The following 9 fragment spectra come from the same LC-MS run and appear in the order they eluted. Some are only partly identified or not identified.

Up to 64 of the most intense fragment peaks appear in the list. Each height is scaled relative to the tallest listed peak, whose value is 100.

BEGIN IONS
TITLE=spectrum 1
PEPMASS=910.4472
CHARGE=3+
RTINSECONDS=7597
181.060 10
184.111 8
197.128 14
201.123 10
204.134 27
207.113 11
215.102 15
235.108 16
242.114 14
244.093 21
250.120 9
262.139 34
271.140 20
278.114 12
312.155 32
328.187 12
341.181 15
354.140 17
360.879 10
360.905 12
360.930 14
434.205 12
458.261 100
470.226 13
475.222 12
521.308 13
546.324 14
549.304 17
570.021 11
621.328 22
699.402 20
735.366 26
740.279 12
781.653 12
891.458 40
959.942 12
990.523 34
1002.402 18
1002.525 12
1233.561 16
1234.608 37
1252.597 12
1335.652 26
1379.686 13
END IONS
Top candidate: VDLM[Oxidation]KEEGVSFVTGTEVGVNYPVDK picked at isotope +1
Certainty: 90%
PTMs: oxidation on M4
Cleavages seen: 9 of 24
Peak labels: 458.261 y4, 891.458 y8, 990.523 y9, 262.139 y2, 312.155 internal PVD, 735.366 y6, 621.328 y5, 271.140 internal GVN, 215.102 b2, 475.222 b4, 328.187 b3, 434.205 internal GVNY

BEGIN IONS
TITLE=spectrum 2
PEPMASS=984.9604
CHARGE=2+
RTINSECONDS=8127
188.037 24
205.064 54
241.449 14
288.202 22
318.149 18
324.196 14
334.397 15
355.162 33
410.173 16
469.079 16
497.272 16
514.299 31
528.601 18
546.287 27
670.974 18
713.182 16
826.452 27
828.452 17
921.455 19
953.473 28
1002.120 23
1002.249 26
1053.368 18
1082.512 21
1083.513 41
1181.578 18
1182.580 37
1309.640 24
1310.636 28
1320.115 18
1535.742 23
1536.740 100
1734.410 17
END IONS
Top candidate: GM[Oxidation]LN[Deamidated]PEQVEEFYPELR picked at isotope +1
Certainty: 70%
Runners-up: GM[Oxidation]LNPEQ[Deamidated]VEEFYPELR picked at isotope +1 (confidence 10%); GM[Oxidation]LNPEQVEEFYPELR picked at isotope +2 (confidence 10%)
Either deamidation, or the instrument picked a heavier isotope.
Peak labels (best match): 1536.740 y12+i, 205.064 b2, 1083.513 y8+i, 1182.580 y9+i, 355.162 internal PEQ, 514.299 y4, 1310.636 y10+i, 953.473 y7, 1309.640 y10, 1535.742 y12, 288.202 y2, 1082.512 y8, 318.149 b3, 1181.578 y9, 497.272 y4-NH3

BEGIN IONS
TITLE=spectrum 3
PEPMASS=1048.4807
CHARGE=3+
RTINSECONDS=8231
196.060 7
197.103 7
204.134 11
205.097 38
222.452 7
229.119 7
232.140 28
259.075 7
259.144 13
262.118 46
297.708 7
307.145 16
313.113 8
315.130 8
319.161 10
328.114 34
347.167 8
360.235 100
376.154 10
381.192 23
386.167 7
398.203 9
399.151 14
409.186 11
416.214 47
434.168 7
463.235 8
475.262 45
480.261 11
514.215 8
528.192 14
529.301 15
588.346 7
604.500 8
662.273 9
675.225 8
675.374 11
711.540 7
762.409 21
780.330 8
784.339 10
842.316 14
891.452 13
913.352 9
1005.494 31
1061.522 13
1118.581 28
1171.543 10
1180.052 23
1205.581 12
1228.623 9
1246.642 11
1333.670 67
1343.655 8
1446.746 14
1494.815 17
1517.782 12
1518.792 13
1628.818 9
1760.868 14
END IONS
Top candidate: GFGFVEM[Oxidation]PDDAEANEAISQLNESSLN[Deamidated]GRK picked at isotope +1
Certainty: 50%
Runners-up: something unlisted (confidence 50%)
Peak labels: 360.235 y3, 1333.670 y12, 262.118 b3, 475.262 y4, 205.097 b2, 328.114 internal PDD, 1005.494 y9, 1118.581 y10, 381.192 a4, 1180.052 y22(2+), 762.409 y7, 1446.746 y13, 1760.868 y16, 528.192 internal PDDAE, 399.151 internal PDDA, 1518.792 y14+i, 891.452 y8, 1517.782 y14, 409.186 b4, 675.374 y6, 1246.642 y11, 784.339 b7, 376.154 internal VEM[Oxidation], 1171.543 y22-NH3(2+), 1228.623 y11-H2O, 1628.818 y15-H2O, 315.130 internal EAN, 229.119 internal VE, 386.167 internal AEAN, 588.346 y5

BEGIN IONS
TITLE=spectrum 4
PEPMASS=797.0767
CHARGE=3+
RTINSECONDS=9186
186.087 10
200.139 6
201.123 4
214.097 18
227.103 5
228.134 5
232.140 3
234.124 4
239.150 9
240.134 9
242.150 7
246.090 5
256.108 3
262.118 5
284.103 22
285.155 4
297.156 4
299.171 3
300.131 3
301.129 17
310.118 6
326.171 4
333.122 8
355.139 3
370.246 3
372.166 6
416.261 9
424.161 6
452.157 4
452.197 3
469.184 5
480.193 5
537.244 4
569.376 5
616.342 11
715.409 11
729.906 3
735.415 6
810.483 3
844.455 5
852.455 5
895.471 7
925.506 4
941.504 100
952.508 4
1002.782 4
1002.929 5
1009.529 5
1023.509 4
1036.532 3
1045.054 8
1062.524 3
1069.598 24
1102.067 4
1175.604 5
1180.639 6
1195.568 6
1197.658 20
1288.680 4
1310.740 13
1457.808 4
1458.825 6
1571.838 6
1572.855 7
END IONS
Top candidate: WNANISMNFLQKPEVAELAGR picked at isotope +1
Certainty: 70%
Runners-up: WNANISMN[Deamidated]FLQKPEVAELAGR (confidence 25%); WNAN[Deamidated]ISMNFLQKPEVAELAGR (confidence 5%)
Either deamidation, or the instrument picked a heavier isotope.
Peak labels (best match): 941.504 y9, 1069.598 y10, 284.103 b2-NH3, 1197.658 y11, 301.129 b2, 1310.740 y12, 616.342 y6, 715.409 y7, 186.087 internal NA, 416.261 y4, 333.122 internal SMN, 895.471 y16(2+), 242.150 internal LQ, 1180.639 y11-NH3, 372.166 b3, 200.139 internal NI-CO, 262.118 internal NF, 469.184 b4-NH3, 844.455 y8, 246.090 internal MN, 228.134 internal NI, 480.193 internal SMNF, 227.103 internal PE, 234.124 internal NF-CO, 201.123 internal IS, 326.171 internal PEV, 1457.808 y13, 370.246 internal LQK, 355.139 b3-NH3, 232.140 y2, 300.131 internal NAN, 299.171 internal ANI

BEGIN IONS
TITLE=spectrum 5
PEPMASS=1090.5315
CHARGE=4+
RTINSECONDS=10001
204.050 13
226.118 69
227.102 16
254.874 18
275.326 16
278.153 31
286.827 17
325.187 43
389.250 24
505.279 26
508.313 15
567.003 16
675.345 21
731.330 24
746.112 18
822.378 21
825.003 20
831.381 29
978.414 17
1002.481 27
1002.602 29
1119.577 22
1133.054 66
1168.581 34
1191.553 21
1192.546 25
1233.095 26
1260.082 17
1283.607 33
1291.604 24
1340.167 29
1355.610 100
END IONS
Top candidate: TIM[Oxidation]GGIHSTFMYPQVLTEAPETDYVVRGEGEEVTVNLMK picked at isotope +1
Certainty: 60%
Runners-up: TIMGGIHSTFM[Oxidation]YPQVLTEAPETDYVVRGEGEEVTVNLMK picked at isotope +1 (confidence 25%)
Positional isomers that this scan does not fully resolve.
Peak labels (best match): 1355.610 b12, 226.118 internal PQ, 1133.054 y20(2+), 325.187 internal PQV, 1168.581 y21(2+), 1283.607 y23(2+), 278.153 y2, 1340.167 y24(2+), 1233.095 y22(2+), 505.279 y4, 1192.546 b11, 1291.604 b12-CH4SO, 1119.577 y10, 1260.082 b23-NH3(2+), 227.102 internal PE

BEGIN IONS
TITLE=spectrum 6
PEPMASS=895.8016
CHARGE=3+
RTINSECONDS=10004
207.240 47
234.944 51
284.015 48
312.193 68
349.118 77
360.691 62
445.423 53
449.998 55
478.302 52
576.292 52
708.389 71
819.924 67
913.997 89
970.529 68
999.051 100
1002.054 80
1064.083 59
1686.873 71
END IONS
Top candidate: EPSM[Oxidation]NLGLGSAFGRPPHLVTEAFLK picked at isotope +1
Certainty: 60%
Runners-up: something unlisted (confidence 40%)
Peak labels: 999.051 y19(2+), 913.997 y17(2+), 349.118 internal SM[Oxidation]N, 708.389 y6, 478.302 y4

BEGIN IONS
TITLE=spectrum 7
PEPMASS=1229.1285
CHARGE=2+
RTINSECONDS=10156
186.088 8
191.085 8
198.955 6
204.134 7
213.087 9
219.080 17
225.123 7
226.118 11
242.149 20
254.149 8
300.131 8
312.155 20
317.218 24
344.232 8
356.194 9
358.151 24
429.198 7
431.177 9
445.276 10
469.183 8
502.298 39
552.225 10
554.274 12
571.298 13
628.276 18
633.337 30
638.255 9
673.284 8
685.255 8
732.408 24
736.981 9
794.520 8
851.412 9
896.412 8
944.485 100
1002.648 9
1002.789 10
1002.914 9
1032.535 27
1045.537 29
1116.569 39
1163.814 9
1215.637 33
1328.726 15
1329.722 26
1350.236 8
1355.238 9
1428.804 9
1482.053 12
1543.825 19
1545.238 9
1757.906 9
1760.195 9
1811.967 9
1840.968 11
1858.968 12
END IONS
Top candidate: IQNGWTDVDVIVATPDVMGQLGK picked at isotope +1
Certainty: 99%
PTMs: none
Cleavages seen: 13 of 22
Peak labels: 944.485 y9, 502.298 y5, 1116.569 y11, 1215.637 y12, 633.337 y6, 1045.537 y10, 1329.722 y13+i, 358.151 internal NGW, 732.408 y7, 317.218 y3, 312.155 internal PDV, 242.149 b2, 628.276 internal PDVMGQ, 1328.726 y13, 445.276 y4, 213.087 internal PD, 356.194 b3, 431.177 internal TDVD, 300.131 internal QNG, 186.088 internal GQ, 429.198 internal DVDV, 225.123 b2-NH3, 204.134 y2

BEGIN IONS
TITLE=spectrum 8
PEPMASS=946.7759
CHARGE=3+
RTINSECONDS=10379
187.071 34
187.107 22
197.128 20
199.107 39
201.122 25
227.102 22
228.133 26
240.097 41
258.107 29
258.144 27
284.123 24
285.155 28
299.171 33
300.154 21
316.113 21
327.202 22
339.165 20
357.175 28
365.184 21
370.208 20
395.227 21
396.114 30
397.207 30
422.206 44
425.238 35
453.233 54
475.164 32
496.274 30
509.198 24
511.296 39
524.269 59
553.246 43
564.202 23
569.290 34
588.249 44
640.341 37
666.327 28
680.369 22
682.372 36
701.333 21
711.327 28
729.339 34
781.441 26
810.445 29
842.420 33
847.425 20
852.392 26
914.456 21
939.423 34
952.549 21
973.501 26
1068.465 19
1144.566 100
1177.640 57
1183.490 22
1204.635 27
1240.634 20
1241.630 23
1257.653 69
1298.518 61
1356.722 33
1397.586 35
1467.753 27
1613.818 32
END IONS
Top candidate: EQADTIAIGEEVALVDDESGELMGSMK picked at isotope +1
Certainty: 99%
PTMs: none
Cleavages seen: 13 of 26
Peak labels: 1298.518 y12, 422.206 y4, 553.246 y5, 240.097 b2-H2O, 1397.586 y13, 729.339 b7, 939.423 y9, 842.420 b8, 258.107 b2, 711.327 b7-H2O, 666.327 y6, 852.392 y8, 1183.490 y11, 316.113 internal GEE, 300.154 internal IGE, 365.184 y3, 1068.465 y10

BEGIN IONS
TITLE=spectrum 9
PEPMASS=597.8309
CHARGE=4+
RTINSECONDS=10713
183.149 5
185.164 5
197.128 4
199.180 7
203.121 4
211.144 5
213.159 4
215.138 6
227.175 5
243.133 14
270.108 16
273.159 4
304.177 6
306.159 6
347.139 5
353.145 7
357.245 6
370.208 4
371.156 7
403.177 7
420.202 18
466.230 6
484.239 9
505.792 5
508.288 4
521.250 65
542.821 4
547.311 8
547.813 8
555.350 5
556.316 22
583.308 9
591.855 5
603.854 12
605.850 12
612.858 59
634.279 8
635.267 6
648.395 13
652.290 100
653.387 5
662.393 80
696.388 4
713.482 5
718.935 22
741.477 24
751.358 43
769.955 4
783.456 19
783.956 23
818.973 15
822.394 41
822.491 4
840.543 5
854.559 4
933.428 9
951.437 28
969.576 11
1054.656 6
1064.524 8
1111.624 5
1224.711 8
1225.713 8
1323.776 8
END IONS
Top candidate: FRKPVLPGDTLVIEAVMTNMR picked at isotope +1
Certainty: 99%
PTMs: none
Cleavages seen: 13 of 20
Peak labels: 652.290 y5, 662.393 b12(2+), 521.250 y4, 612.858 b11(2+), 751.358 y6, 822.394 y7, 951.437 y8, 741.477 b6, 783.956 b14(2+)+i, 556.316 b10(2+), 718.935 b13(2+), 783.456 b14(2+), 420.202 y3, 270.108 internal PGD, 818.973 b15(2+), 243.133 internal IE, 603.854 b11-H2O(2+), 583.308 internal PGDTLV, 933.428 y8-H2O, 484.239 internal PGDTL, 547.813 b10-H2O(2+)+i, 1225.713 b11+i, 1064.524 y9, 547.311 b10-H2O(2+), 1224.711 b11, 1323.776 b12, 634.279 y5-H2O, 371.156 internal PGDT, 403.177 y3-NH3, 215.138 internal TL, 304.177 b2, 635.267 y5-NH3, 306.159 y2, 713.482 a6, 183.149 internal LP-CO, 1111.624 b10, 653.387 b12-H2O(2+), 347.139 internal MTN, 505.792 b9(2+), 185.164 internal VL-CO, 211.144 internal LP, 197.128 internal PV, 213.159 internal VL

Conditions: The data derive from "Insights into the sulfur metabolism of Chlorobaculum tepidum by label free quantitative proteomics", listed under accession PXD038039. The specimen is from Chlorobaculum tepidum TLS. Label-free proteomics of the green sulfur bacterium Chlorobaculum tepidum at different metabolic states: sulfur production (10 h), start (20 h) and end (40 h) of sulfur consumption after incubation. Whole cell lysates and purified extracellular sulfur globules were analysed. Conditions of this sample: material: whole cell lysate; time: 20 hours post incubation. For digestion, trypsin was used. Tandem mass spectra were obtained by HCD.